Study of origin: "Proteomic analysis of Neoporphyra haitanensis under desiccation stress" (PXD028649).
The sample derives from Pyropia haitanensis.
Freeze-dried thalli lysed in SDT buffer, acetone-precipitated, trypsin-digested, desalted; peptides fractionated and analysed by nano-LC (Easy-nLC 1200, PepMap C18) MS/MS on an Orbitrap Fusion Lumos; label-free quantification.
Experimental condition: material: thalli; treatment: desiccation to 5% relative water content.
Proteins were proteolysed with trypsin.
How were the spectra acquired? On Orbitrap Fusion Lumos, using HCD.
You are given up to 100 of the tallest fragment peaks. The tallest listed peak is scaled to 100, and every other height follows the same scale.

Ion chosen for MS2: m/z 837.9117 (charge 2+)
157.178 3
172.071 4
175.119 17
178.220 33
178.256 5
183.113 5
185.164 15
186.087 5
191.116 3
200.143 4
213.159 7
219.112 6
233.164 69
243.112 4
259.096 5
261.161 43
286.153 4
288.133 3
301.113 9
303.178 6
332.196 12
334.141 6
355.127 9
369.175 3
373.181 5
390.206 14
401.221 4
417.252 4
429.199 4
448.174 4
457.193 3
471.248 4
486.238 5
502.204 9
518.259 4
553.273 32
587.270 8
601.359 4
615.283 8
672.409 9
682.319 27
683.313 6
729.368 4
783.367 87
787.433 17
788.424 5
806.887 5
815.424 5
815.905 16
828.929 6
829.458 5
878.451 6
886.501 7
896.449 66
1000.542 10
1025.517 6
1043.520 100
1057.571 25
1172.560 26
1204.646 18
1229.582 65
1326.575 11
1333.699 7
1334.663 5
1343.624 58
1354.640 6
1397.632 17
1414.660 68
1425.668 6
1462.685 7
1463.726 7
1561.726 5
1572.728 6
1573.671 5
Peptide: LFANGEFLTEYSGAR 99%
Theoretical neutral mass: 1673.8049 Da
Error: +2.3 ppm
Matched intensity: 69%
Backbone bonds with an ion: 13 of 14
From protein: Uncharacterized protein (I4F81_004157, A0ACC3BU52)
Position in protein: 104-118
Neutral mass: 1673.809 Da
Order not fixed by the main ion series: G13-A14
What each peak is:
y1+ 175.119
y3+ 303.178
y4+ 390.206
y5+ 553.273
y6+ 682.319
y7+ 783.367
y8+ 896.449
y9+ 1043.520
y10+ 1172.560
y11+ 1229.582
y12+ 1343.624
y13+ 1414.660
y14+ 1561.726
b2+ 261.161
b3+ 332.196
y3-NH3+ 286.153
y4-NH3+ 373.181
y9-H2O+ 1025.517
y13-NH3+ 1397.632
b5-NH3+ 486.238
b12-H2O+ 1354.640
a2+ 233.164
internal-NG 172.071
internal-AN 186.087
internal-FA-CO 191.116
internal-FA 219.112
internal-NGE 301.113
internal-GEF 334.141
Probable second peptide in the scan: LVEEFGNVDAAIIER [z=2] - b2+ 213.159, b4+ 471.248, y6+ 672.409, y7+ 787.433, y8+ 886.501, y9+ 1000.542, y10+ 1057.571